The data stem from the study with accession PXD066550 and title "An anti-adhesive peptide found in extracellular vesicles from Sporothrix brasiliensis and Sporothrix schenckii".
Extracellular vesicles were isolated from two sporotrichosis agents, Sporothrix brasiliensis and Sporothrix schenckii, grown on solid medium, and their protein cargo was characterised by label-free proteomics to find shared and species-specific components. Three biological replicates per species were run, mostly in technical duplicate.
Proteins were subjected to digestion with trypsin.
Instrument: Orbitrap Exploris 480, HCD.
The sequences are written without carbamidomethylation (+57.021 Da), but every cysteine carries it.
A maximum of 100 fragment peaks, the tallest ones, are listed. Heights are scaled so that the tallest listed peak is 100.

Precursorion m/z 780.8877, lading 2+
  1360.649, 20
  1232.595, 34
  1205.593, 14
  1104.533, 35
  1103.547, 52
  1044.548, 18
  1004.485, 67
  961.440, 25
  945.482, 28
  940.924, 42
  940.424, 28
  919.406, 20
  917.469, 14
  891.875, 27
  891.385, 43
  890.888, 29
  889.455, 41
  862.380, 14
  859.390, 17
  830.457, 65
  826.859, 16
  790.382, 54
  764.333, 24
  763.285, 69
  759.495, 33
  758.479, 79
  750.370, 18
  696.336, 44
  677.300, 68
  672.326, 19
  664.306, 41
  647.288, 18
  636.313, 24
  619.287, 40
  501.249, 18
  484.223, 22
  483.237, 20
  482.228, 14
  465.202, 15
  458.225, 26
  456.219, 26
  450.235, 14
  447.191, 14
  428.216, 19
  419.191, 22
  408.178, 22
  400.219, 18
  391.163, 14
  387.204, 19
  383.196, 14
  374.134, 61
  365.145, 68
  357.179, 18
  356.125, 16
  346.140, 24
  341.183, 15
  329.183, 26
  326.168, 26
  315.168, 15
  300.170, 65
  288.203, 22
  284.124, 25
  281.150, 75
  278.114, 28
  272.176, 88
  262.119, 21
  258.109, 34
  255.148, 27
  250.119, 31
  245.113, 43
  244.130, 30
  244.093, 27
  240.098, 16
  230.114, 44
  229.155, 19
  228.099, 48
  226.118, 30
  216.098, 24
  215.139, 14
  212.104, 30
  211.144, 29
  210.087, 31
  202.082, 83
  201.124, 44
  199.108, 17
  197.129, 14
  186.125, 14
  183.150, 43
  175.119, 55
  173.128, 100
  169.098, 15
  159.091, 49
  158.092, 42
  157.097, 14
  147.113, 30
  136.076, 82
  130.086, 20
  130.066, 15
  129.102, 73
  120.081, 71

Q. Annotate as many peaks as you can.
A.
y1-NH3	158.092
imm(W)	159.091
a2	173.128
y1	175.119
b2	201.124
int GSG	202.082
int LGSG	315.168
b3	329.183
int VQE	357.179
b4	458.225
b6	672.326
y6	677.300
y7	790.382
y8	889.455
y9	1004.485
y10	1103.547
y11	1232.595
y12	1360.649

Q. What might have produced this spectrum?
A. TVQEVDVLGSGWDR
Est. probability: 99%
Other candidates: none close

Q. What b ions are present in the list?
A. b2, b3, b4 and b6.

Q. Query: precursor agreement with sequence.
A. The theoretical value, m/z 780.8863, yields a relative error of +1.8 ppm.

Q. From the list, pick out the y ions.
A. y1, y6, y7, y8, y9, y10, y11 and y12.